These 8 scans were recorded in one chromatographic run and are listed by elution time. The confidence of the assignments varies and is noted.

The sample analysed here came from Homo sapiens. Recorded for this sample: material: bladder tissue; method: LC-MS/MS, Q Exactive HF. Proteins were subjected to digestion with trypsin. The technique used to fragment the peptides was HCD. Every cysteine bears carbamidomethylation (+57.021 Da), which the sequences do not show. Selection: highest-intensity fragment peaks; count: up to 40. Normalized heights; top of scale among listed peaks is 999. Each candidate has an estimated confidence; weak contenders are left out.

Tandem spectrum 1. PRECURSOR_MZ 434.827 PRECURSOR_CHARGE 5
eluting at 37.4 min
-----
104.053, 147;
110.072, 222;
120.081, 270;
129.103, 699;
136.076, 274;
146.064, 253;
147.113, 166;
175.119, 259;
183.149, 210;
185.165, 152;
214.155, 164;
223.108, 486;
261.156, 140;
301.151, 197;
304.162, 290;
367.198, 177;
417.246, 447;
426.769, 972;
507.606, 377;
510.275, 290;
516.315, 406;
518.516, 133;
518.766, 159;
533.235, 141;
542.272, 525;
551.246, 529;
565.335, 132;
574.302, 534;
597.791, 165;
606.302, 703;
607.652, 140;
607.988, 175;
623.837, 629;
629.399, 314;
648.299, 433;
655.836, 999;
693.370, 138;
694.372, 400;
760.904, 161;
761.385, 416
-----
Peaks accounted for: 175.12 [y_1]; 304.16 [y_2]; 542.27 [y_8++]; 606.30 [y_9++]; 655.84 [y_10++]; 760.90 [y_12++]; 507.61 [y_12+++]; 607.65 [y_15+++]; 510.28 [y_8-CH4SO++]; 574.30 [y_9-CH4SO++]; 597.79 [y_9-NH3++]; 623.84 [y_10-CH4SO++]; 301.15 [internal KGD]; 104.05 [imm. M]; 110.07 [imm. H]; 136.08 [imm. Y]; 607.99 [y_15+++ iso1]
Rank 1: VSYKGDPIVQHRPM(ox)LEER, probability 90%
Theoretical neutral mass: 2169.1001 Da
Share of listed intensity explained: 45%
Measured neutral mass: 2169.099 Da
Order taken from the database: V1-Y3, K4-D6, P7-I8, H11-E16

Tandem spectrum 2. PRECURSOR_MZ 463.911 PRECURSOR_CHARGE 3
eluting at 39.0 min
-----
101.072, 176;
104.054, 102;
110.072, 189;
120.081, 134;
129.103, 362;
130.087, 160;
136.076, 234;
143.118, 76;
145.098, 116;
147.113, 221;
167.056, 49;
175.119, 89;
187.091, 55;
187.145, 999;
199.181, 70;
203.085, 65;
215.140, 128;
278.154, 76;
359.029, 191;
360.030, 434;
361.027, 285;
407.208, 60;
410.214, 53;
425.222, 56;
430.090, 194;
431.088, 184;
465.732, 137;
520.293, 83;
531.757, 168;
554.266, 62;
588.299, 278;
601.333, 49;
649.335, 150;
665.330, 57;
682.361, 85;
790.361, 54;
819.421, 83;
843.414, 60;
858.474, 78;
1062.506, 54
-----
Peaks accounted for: 147.11 [y_1]; 278.15 [y_2]; 425.22 [y_3]; 554.27 [y_4]; 682.36 [y_5]; 819.42 [y_6]; 410.21 [y_6++]; 1062.51 [y_8]; 531.76 [y_8++]; 588.30 [y_9++]; 215.14 [b_2]; 129.10 [y_1-H2O]; 130.09 [y_1-NH3]; 665.33 [y_5-NH3]; 465.73 [y_7-NH3++]; 187.15 [a_2]; 101.07 [imm. Q]; 104.05 [imm. M]; 110.07 [imm. H]; 120.08 [imm. F]
Rank 1: TLIDQHKEFMK, probability 99%
Theoretical neutral mass: 1388.7122 Da
Share of listed intensity explained: 58%
Measured neutral mass: 1388.711 Da
Order taken from the database: T1-L2, D4-Q5

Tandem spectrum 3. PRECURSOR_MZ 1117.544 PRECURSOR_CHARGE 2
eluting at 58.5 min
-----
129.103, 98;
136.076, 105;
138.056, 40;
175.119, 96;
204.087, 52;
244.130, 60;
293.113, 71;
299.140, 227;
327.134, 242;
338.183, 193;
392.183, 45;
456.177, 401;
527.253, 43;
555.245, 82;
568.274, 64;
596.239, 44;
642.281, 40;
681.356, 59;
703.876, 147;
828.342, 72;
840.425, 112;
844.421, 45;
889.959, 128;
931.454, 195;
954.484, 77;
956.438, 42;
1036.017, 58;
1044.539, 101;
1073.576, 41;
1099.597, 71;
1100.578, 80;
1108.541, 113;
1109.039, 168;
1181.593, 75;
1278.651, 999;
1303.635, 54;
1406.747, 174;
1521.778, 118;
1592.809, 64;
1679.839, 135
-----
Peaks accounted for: 175.12 [y_1]; 338.18 [y_2]; 568.27 [y_4]; 681.36 [y_5]; 844.42 [y_6]; 931.45 [y_7]; 1044.54 [y_8]; 1181.59 [y_9]; 1278.65 [y_10]; 1406.75 [y_11]; 703.88 [y_11++]; 1521.78 [y_12]; 1592.81 [y_13]; 1679.84 [y_14]; 840.43 [y_14++]; 889.96 [y_15++]; 954.48 [y_16++]; 1036.02 [y_17++]; 327.13 [b_2]; 456.18 [b_3]; 555.25 [b_4]; 642.28 [b_5]; 828.34 [b_7]; 956.44 [b_8]; 527.25 [b_9++]; 1303.64 [b_11]; 299.14 [a_2]; 1108.54 [parent-H2O++]; 1109.04 [parent-NH3++]; 244.13 [internal DK]; 293.11 [internal YE]; 392.18 [internal YEV]; 136.08 [imm. Y]
Rank 1: YYEVSADKPHLSYLTEYR, probability 99%
Theoretical neutral mass: 2233.0691 Da
Share of listed intensity explained: 92%
Measured neutral mass: 2233.073 Da
Order taken from the database: T15-E16

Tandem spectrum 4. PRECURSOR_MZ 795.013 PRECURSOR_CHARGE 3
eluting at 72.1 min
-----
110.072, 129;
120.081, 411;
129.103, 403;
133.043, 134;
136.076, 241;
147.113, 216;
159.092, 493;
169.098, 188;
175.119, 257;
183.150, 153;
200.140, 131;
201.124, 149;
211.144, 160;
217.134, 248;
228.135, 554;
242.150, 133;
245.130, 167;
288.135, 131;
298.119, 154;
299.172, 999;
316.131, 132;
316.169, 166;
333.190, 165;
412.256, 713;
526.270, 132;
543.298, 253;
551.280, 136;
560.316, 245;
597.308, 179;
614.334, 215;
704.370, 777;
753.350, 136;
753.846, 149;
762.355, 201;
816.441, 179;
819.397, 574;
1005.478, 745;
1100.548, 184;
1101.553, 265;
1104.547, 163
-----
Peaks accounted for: 175.12 [y_1]; 333.19 [y_3]; 560.32 [y_6]; 704.37 [y_8]; 819.40 [y_9]; 1005.48 [y_10]; 1104.55 [y_11]; 316.13 [b_2]; 298.12 [b_2-H2O]; 288.14 [a_2]; 228.14 [internal GAV]; 133.04 [imm. C(cam)]; 136.08 [imm. Y]; 159.09 [imm. W]
Rank 1: EWPYCSQCPAVWN(deam)GSGAVSAR, probability 90%
Theoretical neutral mass: 2382.0158 Da
Share of listed intensity explained: 43%
Measured neutral mass: 2382.017 Da
Order taken from the database: E1-W2, P3-A10, G14-S15, G16-V18, S19-A20

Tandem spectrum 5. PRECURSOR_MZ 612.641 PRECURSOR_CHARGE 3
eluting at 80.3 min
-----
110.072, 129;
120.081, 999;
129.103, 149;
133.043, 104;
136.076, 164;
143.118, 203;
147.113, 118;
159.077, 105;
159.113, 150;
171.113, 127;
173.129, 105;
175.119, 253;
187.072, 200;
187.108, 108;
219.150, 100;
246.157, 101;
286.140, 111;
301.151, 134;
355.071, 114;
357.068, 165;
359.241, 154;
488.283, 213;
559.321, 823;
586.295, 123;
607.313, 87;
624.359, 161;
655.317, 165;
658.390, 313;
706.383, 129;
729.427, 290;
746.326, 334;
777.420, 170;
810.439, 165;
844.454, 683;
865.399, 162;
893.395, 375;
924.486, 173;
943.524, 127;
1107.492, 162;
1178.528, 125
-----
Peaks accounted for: 175.12 [y_1]; 246.16 [y_2]; 359.24 [y_3]; 488.28 [y_4]; 559.32 [y_5]; 658.39 [y_6]; 729.43 [y_7]; 844.45 [y_8]; 943.52 [y_9]; 586.30 [b_5]; 746.33 [b_6]; 893.40 [b_7]; 1107.49 [b_9]; 1178.53 [b_10]; 865.40 [a_7]; 143.12 [internal AV-CO]; 159.08 [internal DA-CO]; 171.11 [internal AV]; 187.07 [internal DA]; 286.14 [internal VDA]; 120.08 [imm. F]; 133.04 [imm. C(cam)]
Rank 1: VRN(deam)NTCFVDAVAELAR, probability 55%; else VRNN(deam)TCFVDAVAELAR, probability 45%
Too few site-determining ions to place the modification firmly.
Measured neutral mass: 1834.901 Da

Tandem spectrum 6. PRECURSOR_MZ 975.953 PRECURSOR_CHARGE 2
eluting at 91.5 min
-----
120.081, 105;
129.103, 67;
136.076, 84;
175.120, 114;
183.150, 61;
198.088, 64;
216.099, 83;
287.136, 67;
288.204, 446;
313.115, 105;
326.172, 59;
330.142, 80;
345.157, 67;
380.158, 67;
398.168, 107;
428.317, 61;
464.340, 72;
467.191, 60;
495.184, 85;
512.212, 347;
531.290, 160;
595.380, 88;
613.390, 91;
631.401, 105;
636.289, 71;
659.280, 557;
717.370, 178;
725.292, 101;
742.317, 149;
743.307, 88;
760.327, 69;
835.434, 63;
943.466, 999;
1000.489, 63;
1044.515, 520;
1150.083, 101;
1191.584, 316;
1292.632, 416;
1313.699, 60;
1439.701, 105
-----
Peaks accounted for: 175.12 [y_1]; 288.20 [y_2]; 531.29 [y_5]; 717.37 [y_6]; 943.47 [y_8]; 1044.52 [y_9]; 1191.58 [y_10]; 1292.63 [y_11]; 1439.70 [y_12]; 398.17 [b_4]; 512.21 [b_5]; 659.28 [b_6]; 760.33 [b_7]; 380.16 [b_4-H2O]; 495.18 [b_5-NH3]; 742.32 [b_7-H2O]; 743.31 [b_7-NH3]; 198.09 [internal SQ-H2O]; 216.10 [internal SQ]; 287.14 [internal ASQ]; 330.14 [internal SQN]; 120.08 [imm. F]
Rank 1: (pyro)-QASQNFTFTPEWGADLR, probability 99%
Theoretical neutral mass: 1949.8908 Da
Share of listed intensity explained: 79%
Measured neutral mass: 1949.891 Da
Order taken from the database: Q1-Q4, P10-E11, G13-D15

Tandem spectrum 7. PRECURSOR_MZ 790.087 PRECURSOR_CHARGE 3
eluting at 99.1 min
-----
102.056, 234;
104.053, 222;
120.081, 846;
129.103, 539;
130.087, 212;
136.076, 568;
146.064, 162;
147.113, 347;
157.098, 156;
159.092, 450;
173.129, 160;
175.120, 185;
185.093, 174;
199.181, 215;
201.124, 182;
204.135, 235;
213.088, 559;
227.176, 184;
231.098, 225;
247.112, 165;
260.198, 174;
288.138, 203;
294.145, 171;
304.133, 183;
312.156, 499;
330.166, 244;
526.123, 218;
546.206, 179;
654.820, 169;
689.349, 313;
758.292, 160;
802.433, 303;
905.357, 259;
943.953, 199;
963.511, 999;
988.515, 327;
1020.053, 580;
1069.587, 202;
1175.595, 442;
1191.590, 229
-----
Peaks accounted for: 147.11 [y_1]; 204.14 [y_2]; 689.35 [y_6]; 802.43 [y_7]; 988.52 [y_8]; 963.51 [y_18++]; 1020.05 [y_19++]; 1069.59 [y_20++]; 231.10 [b_2]; 330.17 [b_3]; 129.10 [y_1-H2O]; 130.09 [y_1-NH3]; 213.09 [b_2-H2O]; 312.16 [b_3-H2O]; 102.06 [a_1]; 157.10 [internal GV]; 173.13 [internal TV-CO]; 201.12 [internal TV]; 159.09 [imm. W]
Rank 1: ETVLGSDRPGVVGIWLNLEEGK, probability 90%
Theoretical neutral mass: 2367.2434 Da
Share of listed intensity explained: 56%
Measured neutral mass: 2367.239 Da
Order taken from the database: E1-T2, G5-I14, N17-E20

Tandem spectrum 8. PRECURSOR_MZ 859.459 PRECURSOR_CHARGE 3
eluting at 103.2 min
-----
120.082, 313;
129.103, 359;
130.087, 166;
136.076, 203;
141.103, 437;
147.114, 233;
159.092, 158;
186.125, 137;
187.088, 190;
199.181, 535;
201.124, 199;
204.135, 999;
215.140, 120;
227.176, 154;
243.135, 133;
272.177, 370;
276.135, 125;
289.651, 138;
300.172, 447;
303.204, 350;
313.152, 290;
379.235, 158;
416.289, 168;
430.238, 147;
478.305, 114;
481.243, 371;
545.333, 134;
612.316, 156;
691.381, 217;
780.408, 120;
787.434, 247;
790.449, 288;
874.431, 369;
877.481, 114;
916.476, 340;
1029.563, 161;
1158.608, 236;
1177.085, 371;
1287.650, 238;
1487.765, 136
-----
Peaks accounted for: 147.11 [y_1]; 204.14 [y_2]; 303.20 [y_3]; 416.29 [y_4]; 545.33 [y_5]; 787.43 [y_7]; 916.48 [y_8]; 1029.56 [y_9]; 1158.61 [y_10]; 1287.65 [y_11]; 1487.77 [y_13]; 300.17 [b_2]; 612.32 [b_6]; 780.41 [b_8]; 129.10 [y_1-H2O]; 130.09 [y_1-NH3]; 186.13 [y_2-H2O]; 272.18 [a_2]; 201.12 [internal SI]; 215.14 [internal IE-CO]; 243.14 [internal IE]; 313.15 [internal PSGA]; 379.24 [internal PAPL]; 478.31 [internal PAPLV]; 481.24 [internal PSGAPA]; 159.09 [imm. W]
Rank 1: LWPSGAPAPLVSIEELENQELVGK, probability 99%
Theoretical neutral mass: 2575.3534 Da
Share of listed intensity explained: 64%
Measured neutral mass: 2575.355 Da
Order taken from the database: L1-W2, P3-A6, P7-A8, P9-V11, S12-I13, N18-Q19